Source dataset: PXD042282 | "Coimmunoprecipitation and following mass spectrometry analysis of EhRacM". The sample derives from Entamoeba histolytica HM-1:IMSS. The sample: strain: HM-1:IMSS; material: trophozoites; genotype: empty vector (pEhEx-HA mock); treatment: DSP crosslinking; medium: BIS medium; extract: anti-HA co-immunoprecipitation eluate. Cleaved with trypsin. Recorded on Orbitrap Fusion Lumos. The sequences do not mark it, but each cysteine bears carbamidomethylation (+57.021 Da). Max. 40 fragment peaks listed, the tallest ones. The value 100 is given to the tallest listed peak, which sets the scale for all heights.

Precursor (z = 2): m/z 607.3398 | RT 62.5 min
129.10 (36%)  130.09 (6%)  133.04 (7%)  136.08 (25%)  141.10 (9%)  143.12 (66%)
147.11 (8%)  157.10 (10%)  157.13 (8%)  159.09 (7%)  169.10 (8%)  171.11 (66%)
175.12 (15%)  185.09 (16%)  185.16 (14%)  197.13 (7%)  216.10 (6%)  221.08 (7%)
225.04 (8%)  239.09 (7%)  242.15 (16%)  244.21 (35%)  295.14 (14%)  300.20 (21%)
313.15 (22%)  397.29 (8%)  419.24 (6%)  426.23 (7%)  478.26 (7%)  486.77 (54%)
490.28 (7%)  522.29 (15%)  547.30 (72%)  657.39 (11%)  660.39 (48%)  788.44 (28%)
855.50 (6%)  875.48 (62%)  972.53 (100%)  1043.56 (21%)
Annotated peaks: {"y1": 175.12, "y3": 419.24, "y4": 490.28, "y5": 547.30, "y6": 660.39, "y7": 788.44, "y8": 875.48, "y9": 972.53, "y9^2": 486.77, "y10": 1043.56, "y10^2": 522.29, "b2": 171.11, "b3": 242.15, "b5": 426.23, "y9-NH3^2": 478.26, "a2": 143.12, "int AP-CO": 141.10, "int PS-CO": 157.10, "int AP": 169.10, "int PS": 185.09, "int SQ": 216.10, "int PSQ-H2O": 295.14, "int PSQ": 313.15}
Candidates, best first:
1) GIAPSQIGAIMR - 99%
Molecular formula: C52H92N16O15S | Backbone bonds with an ion: 9 of 11 | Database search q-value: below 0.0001 | Observed mass: 1212.665 Da